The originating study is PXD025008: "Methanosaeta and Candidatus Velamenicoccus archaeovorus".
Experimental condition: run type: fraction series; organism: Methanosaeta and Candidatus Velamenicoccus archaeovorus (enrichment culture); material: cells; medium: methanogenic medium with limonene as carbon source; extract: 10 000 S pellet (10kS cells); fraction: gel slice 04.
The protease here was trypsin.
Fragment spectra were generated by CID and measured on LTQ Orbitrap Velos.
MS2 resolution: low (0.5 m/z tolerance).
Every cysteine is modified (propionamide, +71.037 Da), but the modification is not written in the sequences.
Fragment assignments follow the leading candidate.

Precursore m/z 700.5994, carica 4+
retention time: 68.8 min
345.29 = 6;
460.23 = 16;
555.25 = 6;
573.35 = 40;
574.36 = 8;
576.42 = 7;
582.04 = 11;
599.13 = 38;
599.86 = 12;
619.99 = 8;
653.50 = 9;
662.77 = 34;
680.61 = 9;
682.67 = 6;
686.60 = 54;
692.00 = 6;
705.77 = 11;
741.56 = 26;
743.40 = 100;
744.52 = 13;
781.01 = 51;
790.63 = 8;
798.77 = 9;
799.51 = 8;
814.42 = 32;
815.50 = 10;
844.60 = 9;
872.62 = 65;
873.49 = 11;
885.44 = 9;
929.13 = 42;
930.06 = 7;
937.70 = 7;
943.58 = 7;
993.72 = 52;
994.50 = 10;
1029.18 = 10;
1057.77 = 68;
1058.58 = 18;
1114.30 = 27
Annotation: 345.29 y3 +PTK, 460.23 y4 +D, 573.35 y5 +I, 743.40 y7 +GI, 814.42 y8 +A, 943.58 y9 +E, 576.42 b5, 692.00 b12++, 741.56 b13++ +V, 798.77 b14++ +D, 872.62 b15++ +M(+15.99), 582.04 b15+++, 929.13 b16++ +L, 993.72 b17++ +E, 662.77 b17+++, 1029.18 b18++ +A, 1057.77 b19++ +G, 1114.30 b20++ +I, 781.01 b21+++ +I, 555.25 y5-H2O, 574.36 y5 M+1, 744.52 y7 M+1, 815.50 y8 M+1
Rank 1: KNIGYDVSDDKFVDM(+15.99)LEAGIIDPTK
Reliability: 0.99
Mods: oxidation on M15 | Theoretical neutral mass: 2798.3684 Da | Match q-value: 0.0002 | Observed mass: 2798.368 Da